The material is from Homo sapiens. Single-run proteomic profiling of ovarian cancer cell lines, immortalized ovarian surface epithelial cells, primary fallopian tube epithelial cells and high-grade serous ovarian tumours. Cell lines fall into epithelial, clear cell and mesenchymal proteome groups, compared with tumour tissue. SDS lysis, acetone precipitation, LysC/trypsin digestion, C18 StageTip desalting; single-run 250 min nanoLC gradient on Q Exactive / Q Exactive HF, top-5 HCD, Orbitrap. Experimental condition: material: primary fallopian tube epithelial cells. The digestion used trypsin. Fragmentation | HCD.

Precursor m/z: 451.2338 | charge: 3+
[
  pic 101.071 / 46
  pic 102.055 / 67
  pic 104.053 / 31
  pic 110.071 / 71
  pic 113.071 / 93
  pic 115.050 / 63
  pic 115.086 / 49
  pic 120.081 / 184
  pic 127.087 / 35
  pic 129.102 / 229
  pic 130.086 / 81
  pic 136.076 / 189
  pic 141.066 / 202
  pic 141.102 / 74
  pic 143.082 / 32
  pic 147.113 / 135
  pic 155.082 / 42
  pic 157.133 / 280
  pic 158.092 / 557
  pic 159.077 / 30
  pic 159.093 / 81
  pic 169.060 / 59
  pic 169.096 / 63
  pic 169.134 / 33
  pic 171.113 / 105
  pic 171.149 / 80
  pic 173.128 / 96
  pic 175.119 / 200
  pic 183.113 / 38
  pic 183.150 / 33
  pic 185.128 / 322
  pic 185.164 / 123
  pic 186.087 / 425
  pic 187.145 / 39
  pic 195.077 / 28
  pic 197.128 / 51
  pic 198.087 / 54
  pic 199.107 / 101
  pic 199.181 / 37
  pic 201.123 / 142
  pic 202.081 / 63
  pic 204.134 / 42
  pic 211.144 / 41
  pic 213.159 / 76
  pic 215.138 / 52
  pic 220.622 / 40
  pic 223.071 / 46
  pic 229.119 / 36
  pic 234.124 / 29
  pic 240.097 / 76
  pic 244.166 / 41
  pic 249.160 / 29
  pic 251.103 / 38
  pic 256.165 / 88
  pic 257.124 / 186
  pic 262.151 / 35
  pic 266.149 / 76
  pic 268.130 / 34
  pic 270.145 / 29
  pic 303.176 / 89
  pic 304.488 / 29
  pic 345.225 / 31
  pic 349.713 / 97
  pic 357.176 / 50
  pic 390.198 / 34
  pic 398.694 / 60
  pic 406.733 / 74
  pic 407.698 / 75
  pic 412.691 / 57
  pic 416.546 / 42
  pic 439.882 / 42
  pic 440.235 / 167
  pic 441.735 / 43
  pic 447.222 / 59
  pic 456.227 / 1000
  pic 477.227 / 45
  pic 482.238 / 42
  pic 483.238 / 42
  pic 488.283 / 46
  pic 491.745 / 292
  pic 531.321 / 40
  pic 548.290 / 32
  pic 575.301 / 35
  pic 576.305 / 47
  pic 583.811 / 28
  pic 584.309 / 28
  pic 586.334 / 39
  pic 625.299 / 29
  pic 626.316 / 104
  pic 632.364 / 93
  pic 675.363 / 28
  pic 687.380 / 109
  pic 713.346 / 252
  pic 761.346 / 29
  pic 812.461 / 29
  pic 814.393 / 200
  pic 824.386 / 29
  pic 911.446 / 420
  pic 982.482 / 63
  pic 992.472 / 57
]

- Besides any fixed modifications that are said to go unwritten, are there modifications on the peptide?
  No, there is none to report.

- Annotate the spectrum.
  101.071 -> immonium Q | 110.071 -> immonium H | 115.086 -> internal-AA-CO | 141.102 -> internal-AP-CO | 143.082 -> internal-AA | 157.133 -> internal-AL-CO | 158.092 -> a2 | 159.093 -> immonium W | 169.060 -> b2-NH3 | 169.096 -> internal-AP | 171.113 -> internal-PT-CO | 175.119 -> y1 | 185.128 -> internal-AL | 186.087 -> b2 | 199.107 -> internal-PT | 220.622 -> y3++ | 240.097 -> b3-NH3 | 256.165 -> internal-AAL | 257.124 -> b3 | 270.145 -> internal-APT | 303.176 -> y2 | 357.176 -> y5++ | 398.694 -> y6-H2O++ | 407.698 -> y6++ | 440.235 -> y3 | 447.222 -> y7-H2O++ | 456.227 -> y7++ | 491.745 -> y8++ | 548.290 -> y9++ | 583.811 -> y10++ | 584.309 -> y10++ iso1 | 626.316 -> y4 | 713.346 -> y5 | 814.393 -> y6 | 911.446 -> y7 | 982.482 -> y8

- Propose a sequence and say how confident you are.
  1. NAALAPTSWHQR - 99%

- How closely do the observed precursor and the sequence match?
  The theoretical m/z is 451.2337, which gives an error of +0.2 ppm.

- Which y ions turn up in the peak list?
  y1, y2, y3, y4, y5, y6, y7, y8, y9 and y10.

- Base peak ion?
  Identity of m/z 456.227: y7++ - the last 7 residues (PTSWHQR), charge 2+.